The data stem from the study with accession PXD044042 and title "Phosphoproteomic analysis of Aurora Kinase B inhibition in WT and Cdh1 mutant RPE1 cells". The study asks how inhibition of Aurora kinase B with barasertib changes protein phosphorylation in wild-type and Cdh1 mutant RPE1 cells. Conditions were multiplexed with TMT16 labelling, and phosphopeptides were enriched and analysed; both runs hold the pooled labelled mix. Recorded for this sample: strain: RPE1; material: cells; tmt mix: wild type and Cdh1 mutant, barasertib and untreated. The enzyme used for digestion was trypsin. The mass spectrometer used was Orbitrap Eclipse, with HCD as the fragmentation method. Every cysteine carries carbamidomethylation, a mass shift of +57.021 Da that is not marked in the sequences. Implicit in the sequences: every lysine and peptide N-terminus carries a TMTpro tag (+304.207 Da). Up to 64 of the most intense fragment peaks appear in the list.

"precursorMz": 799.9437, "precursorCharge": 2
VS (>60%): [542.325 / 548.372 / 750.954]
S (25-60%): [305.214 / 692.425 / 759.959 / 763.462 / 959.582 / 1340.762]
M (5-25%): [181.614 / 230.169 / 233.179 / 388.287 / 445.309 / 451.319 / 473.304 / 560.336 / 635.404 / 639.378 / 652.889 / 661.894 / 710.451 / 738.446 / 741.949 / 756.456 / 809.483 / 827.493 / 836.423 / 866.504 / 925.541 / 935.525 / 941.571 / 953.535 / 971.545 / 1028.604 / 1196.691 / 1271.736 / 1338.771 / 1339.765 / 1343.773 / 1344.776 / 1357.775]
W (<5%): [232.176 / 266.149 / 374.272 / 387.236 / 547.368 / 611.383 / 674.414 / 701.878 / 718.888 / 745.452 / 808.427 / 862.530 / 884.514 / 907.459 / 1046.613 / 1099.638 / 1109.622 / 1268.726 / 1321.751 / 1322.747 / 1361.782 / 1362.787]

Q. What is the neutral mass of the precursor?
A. First m/z − 1.00728, then × 2: 1597.873 Da.

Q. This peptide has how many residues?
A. Peptide length = 10 residues.

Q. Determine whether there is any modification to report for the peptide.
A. Yes, report phosphorylation on S3.

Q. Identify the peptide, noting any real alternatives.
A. PAS[+79.9663]PVAGSPK, 0.99

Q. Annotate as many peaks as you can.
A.
y1	451.319
y2	548.372
y3	635.404
y4	692.425
y5	763.462
y6	862.530
y7	959.582
b2	473.304
b5	836.423
b6	907.459
y4-H2O	674.414
y5-H2O	745.452
y7-H2O	941.571
y8-H3PO4	1028.604
y9-H3PO4	1099.638
b3-H3PO4	542.325
b4-H3PO4	639.378
b5-H3PO4	738.446
b6-H3PO4	809.483
b7-H3PO4	866.504
b8-H3PO4	953.535
a1	374.272
a2	445.309
a5	808.427
precursor-H3PO4^2	750.954
whole tag	305.214

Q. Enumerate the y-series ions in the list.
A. y1, y2, y3, y4, y5, y6 and y7.

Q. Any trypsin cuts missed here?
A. Zero.